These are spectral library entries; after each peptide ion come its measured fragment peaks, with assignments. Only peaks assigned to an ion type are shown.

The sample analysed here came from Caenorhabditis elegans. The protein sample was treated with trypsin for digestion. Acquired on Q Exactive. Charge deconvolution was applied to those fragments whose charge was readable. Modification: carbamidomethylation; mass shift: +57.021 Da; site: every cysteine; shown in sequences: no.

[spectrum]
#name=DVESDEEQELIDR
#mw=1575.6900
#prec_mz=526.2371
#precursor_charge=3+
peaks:
175.119 | 29.5 [y1+]; 187.107 | 100.0 [a2+]; 215.102 | 15.8 [b2+]; 290.143 | 6.4 [y2+]; 403.229 | 30.4 [y3+]; 516.316 | 34.4 [y4+]; 645.354 | 32.4 [y5+]; 756.383 | 10.5 [y6-NH3+];
773.407 | 6.3 [y6+]
ID confidence: 0.99

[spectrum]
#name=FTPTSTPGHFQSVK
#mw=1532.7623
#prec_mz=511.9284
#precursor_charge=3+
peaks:
147.113 | 17.4 [y1+]; 171.076 | 3.6 [internal-TS-H2O]; 171.112 | 25.5 [internal-TP-CO]; 181.096 | 2.2 [internal-TP-H2O]; 189.086 | 3.1 [internal-TS]; 199.108 | 20.3 [internal-TP]; 221.128 | 50.5 [a2+]; 249.123 | 14.1 [b2+];
387.186 | 1.8 [internal-TPTS]; 491.758 | 2.2 [y9-H2O++]; 500.764 | 6.7 [y9++]; 544.284 | 1.9 [y10++]; 608.337 | 9.1 [y5+]; 745.399 | 15.3 [y6+]; 802.420 | 2.4 [y7+]; 899.472 | 100.0 [y8+];
1087.553 | 6.8 [y10+]; 1188.604 | 1.8 [y11+]; 1285.653 | 55.5 [y12+]
ID confidence: 0.99

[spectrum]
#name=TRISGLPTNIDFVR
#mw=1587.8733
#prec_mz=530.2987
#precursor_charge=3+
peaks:
175.119 | 10.2 [y1+]; 201.124 | 8.8 [internal-IS]; 421.254 | 29.0 [y3+]; 515.293 | 13.5 [b5+]; 536.283 | 29.9 [y4+]; 600.384 | 39.4 [a6+]; 628.377 | 100.0 [b6+]; 649.362 | 13.3 [y5+];
763.411 | 29.7 [y6+]
ID confidence: 0.99